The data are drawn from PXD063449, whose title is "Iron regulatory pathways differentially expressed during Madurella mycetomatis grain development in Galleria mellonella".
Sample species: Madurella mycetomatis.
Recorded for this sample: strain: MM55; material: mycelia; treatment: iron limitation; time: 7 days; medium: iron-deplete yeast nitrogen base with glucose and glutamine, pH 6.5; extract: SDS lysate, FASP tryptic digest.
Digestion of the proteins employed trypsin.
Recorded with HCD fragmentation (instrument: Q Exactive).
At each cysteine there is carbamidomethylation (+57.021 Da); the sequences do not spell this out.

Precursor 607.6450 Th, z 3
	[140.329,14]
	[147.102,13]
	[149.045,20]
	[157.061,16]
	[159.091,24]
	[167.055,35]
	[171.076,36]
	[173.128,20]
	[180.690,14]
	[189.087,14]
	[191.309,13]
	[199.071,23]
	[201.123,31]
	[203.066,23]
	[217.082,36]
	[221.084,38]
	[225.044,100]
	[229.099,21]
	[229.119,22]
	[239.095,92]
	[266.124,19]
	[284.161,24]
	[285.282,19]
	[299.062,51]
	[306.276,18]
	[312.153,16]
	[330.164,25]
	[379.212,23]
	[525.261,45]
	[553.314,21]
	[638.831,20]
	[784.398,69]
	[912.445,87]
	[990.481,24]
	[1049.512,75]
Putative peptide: ESITDLLHQYEFLGR (0.90)
Modified residues: none; Elemental formula: C82H125N21O26; Error: +1.5 ppm; Intensity explained: 34%; Bond coverage: 5 of 14; Neutral mass: 1819.913 Da
Assignments: y6 = 784.40 | y7 = 912.45 | y8 = 1049.51 | y8(2+) = 525.26 | b2 = 217.08 | b3 = 330.16 | b2-18 = 199.07 | b3-18 = 312.15 | a2 = 189.09